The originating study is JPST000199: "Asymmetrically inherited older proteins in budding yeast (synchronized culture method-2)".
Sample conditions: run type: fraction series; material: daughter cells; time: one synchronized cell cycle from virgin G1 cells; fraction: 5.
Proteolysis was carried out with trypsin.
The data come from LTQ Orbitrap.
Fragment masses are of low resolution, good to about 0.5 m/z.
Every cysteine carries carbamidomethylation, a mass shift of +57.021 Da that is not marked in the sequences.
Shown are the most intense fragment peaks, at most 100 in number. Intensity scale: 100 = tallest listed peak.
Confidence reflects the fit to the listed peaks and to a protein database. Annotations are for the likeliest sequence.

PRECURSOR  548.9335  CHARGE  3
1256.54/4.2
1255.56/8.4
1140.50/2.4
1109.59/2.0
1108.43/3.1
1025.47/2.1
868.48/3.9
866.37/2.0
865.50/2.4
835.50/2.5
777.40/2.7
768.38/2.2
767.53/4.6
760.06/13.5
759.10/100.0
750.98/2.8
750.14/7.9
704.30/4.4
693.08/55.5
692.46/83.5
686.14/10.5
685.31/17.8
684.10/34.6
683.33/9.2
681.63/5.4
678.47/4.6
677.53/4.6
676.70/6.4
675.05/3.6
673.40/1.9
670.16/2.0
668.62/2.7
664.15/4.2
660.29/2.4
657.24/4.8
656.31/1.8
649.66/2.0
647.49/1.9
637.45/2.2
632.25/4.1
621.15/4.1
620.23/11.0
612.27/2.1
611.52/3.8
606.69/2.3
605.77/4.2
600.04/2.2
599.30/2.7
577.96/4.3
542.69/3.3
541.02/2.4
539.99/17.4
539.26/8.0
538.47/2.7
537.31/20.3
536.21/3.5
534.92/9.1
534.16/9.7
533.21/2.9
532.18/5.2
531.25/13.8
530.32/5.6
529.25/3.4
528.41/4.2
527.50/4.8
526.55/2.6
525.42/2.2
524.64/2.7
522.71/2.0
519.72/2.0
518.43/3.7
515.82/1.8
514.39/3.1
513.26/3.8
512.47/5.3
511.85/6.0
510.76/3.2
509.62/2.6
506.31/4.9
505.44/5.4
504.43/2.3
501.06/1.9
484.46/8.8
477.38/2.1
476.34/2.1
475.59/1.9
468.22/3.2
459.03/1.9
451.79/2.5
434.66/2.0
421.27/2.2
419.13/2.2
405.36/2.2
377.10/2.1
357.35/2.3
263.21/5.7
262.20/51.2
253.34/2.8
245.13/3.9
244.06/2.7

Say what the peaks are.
{"759.10": "y13++", "692.46": "b12++", "262.20": "y2+", "539.99": "y9-H2O++", "531.25": "b5-H2O+", "620.23": "y5+", "683.33": "b12-H2O++", "484.46": "y8++", "505.44": "y4+", "767.53": "y6+", "621.15": "y5+ M+1", "868.48": "y7+", "777.40": "b7+", "1140.50": "b10+", "768.38": "y6+ M+1", "377.10": "y3+", "1025.47": "b9+"}

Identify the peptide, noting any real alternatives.
  KFGTDEVTFDKDSR [99%]

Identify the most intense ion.
m/z 759.10 is identified as y13++, representing the last 13 residues (FGTDEVTFDKDSR), charge 2+.

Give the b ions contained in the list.
b7, b9, b10 and b12.

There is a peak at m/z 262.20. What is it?
The peak at m/z 262.20 is the ion y2+, which here means the last 2 residues (SR), charge 1+.